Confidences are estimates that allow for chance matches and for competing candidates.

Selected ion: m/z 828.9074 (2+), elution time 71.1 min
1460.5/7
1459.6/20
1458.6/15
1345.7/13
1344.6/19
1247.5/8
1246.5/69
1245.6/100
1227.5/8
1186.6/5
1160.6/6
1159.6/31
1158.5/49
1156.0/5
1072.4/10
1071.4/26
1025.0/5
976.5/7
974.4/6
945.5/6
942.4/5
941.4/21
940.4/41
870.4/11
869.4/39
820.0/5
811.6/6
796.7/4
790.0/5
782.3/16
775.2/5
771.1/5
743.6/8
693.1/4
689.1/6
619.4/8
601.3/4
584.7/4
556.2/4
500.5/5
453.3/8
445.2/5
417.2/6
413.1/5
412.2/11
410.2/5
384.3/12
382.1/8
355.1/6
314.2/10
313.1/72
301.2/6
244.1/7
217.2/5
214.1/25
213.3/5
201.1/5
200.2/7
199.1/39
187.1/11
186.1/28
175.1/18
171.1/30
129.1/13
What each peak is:
175.1  y1
417.2  y3
619.4  y5
782.3  y6
869.4  y7
940.4  y8
1071.4  y9
1158.5  y10
1245.6  y11
1344.6  y12
1458.6  y13
199.1  b2
313.1  b3
412.2  b4
601.3  y5-H2O
1227.5  y11-H2O
171.1  a2
384.3  a4
820.0  precursor-H2O^2
870.4  y7 isotope
941.4  y8 isotope
1072.4  y9 isotope
1159.6  y10 isotope
1246.5  y11 isotope
1345.7  y12 isotope
Assignment: VVNVSSMASYMALER
Assignment confidence: near certain
Chemical formula: C70H117N19O23S2 | Mass error: -0.5 ppm | Intensity explained: 69% | Cleavages seen: 11 of 14 | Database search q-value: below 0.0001 | From protein: carbonyl reductase (NADPH) (cbr1.3.L, A0A1L8HCP8) | Neutral mass: 1655.800 Da | Order not fixed by the main ion series: M11-A12, L13-E14

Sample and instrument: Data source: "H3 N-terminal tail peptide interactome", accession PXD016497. The sample derives from Xenopus laevis. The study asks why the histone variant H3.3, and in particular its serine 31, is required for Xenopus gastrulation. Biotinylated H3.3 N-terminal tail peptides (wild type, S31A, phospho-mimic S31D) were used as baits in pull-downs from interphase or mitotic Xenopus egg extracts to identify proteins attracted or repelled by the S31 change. Proteolysis: trypsin. MS2 spectra: HCD, acquired on Orbitrap Fusion. Fragment masses are of low resolution, good to about 0.5 m/z.